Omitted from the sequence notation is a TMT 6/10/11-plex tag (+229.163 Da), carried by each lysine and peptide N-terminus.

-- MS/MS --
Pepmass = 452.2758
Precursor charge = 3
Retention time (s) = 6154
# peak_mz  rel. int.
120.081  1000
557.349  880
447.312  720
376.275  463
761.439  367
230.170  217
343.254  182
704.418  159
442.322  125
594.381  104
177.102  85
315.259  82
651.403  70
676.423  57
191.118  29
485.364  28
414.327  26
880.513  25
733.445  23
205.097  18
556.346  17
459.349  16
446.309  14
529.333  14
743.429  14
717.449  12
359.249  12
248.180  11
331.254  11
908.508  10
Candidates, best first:
- IVDFGFAK - 50%
- LVDFGFAK - 50%
Measured neutral mass: 1353.806 Da
Peak annotations (best match):
imm(F): 120.08
b_3+: 557.35
y_2+: 447.31
y_1+: 376.28
b_5+: 761.44
whole tag: 230.17
b_1+: 343.25
b_4+: 704.42
b_2+: 442.32
y_3+: 594.38
int. FG-CO: 177.10
a_1+: 315.26
y_4+: 651.40
a_4+: 676.42
a_2+: 414.33
a_6+: 880.51
a_5+: 733.45
int. FG: 205.10
b_5-H2O+: 743.43
y_1-NH3+: 359.25
b_6+: 908.51

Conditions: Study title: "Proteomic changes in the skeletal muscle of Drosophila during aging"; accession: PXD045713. This one is from Drosophila melanogaster. Sample details: run type: fraction series; strain: w1118; material: thorax (skeletal muscle), male; mixed conditions: age 1 week and 8 weeks; fraction: 12. Enzyme: trypsin. Peptides were fragmented with HCD and the spectra were recorded on Orbitrap Fusion.